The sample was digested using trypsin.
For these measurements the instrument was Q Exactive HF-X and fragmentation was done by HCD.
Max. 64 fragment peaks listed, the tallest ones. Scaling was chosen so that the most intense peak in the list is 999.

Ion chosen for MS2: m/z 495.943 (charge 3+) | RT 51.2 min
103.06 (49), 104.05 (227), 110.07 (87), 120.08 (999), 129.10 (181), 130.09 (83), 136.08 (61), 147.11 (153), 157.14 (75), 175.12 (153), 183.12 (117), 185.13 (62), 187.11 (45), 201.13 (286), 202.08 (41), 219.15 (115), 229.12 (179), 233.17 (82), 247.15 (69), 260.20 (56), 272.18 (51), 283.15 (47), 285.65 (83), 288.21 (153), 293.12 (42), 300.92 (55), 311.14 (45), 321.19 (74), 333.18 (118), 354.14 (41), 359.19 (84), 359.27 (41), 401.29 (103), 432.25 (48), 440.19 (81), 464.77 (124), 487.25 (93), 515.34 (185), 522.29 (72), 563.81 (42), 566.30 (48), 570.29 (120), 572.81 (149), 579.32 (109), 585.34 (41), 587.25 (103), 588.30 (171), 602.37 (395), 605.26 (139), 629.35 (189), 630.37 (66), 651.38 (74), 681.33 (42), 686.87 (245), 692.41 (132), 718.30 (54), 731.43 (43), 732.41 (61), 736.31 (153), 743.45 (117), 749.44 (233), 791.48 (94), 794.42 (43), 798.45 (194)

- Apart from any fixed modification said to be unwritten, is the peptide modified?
  No reportable modification.

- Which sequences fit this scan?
  LDITDHVIFVGEK
Estimated probability: 99%

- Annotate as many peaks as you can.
  110.07 (imm(H)), 120.08 (imm(F)), 129.10 (y1-H2O+), 130.09 (y1-NH3+), 147.11 (y1+), 201.13 (a2+), 229.12 (b2+), 333.18 (y3+), 354.14 (internal-TDH), 432.25 (y4+), 464.77 (y8++), 522.29 (y9++), 563.81 (y10-H2O++), 572.81 (y10++), 579.32 (y5+), 629.35 (y11++), 686.87 (y12++), 692.41 (y6+), 791.48 (y7+), 794.42 (b7+)

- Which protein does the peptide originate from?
  Glycosyltransferase family 4 protein (RAK27_07640, A0AAW9K0Y7, Carnobacterium maltaromaticum), residues 254 to 266.

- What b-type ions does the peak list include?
  b2 and b7.

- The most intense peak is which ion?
  m/z 120.08 corresponds to imm(F), i.e. the immonium ion of phenylalanine.